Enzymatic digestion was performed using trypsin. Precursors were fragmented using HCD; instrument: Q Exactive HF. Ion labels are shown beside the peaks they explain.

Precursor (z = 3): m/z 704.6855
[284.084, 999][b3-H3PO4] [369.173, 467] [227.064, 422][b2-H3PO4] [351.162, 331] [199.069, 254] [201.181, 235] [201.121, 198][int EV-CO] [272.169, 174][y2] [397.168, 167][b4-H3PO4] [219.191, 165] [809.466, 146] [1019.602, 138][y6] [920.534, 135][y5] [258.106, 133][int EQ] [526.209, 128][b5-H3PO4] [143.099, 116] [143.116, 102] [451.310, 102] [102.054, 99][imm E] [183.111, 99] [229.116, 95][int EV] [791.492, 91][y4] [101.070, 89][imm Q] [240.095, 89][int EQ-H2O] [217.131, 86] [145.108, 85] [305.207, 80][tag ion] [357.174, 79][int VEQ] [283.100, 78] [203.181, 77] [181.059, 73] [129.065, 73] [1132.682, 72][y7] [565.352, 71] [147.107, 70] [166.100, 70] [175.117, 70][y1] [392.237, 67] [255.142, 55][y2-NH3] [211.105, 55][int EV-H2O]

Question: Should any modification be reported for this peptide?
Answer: Yes, it has acetylation on the N-terminus, phosphorylation on S1 and an iTRAQ 8-plex tag on K13.

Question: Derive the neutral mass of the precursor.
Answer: Neutral mass = 3 × (m/z − 1.00728) = 2111.035 Da.

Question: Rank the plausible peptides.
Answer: [Acetyl]-S[Phospho]DGIEVEQLVESK[iTRAQ8plex]PR
Confidence in the match: firm